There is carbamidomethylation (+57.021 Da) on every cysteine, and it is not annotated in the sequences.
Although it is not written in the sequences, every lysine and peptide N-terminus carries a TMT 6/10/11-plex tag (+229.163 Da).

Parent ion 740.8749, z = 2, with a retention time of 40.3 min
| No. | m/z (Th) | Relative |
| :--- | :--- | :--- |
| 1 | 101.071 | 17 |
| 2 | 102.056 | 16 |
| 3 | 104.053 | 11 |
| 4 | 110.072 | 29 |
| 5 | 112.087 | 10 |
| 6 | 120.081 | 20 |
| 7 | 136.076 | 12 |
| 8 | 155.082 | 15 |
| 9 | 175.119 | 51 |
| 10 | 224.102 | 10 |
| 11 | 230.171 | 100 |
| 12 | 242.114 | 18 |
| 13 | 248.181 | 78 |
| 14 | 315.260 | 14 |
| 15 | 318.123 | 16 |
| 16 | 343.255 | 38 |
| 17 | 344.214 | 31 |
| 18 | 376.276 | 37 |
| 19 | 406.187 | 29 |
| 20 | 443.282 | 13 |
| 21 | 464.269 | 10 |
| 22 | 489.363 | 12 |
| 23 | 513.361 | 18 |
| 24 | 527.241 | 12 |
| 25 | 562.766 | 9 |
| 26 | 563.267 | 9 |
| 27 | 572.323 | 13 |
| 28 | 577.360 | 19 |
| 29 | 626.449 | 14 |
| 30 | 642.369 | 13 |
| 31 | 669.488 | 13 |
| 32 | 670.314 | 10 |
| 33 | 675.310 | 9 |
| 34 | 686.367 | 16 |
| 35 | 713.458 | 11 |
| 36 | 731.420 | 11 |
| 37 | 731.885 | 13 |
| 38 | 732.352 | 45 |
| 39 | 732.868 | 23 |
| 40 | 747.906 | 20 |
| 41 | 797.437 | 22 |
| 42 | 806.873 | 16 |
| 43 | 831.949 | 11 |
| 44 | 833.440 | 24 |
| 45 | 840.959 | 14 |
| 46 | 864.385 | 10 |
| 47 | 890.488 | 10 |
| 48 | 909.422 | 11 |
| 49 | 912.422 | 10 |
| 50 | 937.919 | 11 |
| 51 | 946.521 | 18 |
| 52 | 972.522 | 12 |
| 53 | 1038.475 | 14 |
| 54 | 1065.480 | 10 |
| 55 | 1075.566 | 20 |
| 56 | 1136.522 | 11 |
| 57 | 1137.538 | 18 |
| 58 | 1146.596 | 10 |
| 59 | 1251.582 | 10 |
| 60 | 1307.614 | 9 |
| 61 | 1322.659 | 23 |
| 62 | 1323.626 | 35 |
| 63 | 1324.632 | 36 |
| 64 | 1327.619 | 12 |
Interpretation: NVENFLEACR
Confidence in the match: 99%
Modified residues: only the fixed ones
Elemental formula: C60[13C]4H102N17[15N]O20S
Calculated monoisotopic mass: 1479.7343 Da
Precursor mass error: +0.6 ppm
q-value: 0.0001
Observed mass: 1479.735 Da
Peaks accounted for: [(102.056, "imm. E"), (112.087, "imm. R-NH3"), (120.081, "imm. F"), (175.119, "y1"), (230.171, "tag ion"), (318.123, "y2-NH3"), (344.214, "b1"), (406.187, "y3"), (443.282, "b2"), (572.323, "b3"), (686.367, "b4"), (833.440, "b5"), (909.422, "y7"), (946.521, "b6"), (1038.475, "y8"), (1075.566, "b7"), (1137.538, "y9"), (1146.596, "b8")]

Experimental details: The origin of the sample is Rattus norvegicus. Experimental condition: material: adenohypophysis; multiplexed conditions: negative control and GnRH (gonadorelin) treated. The digestion used trypsin. Fragmentation: HCD; instrument: Q Exactive HF.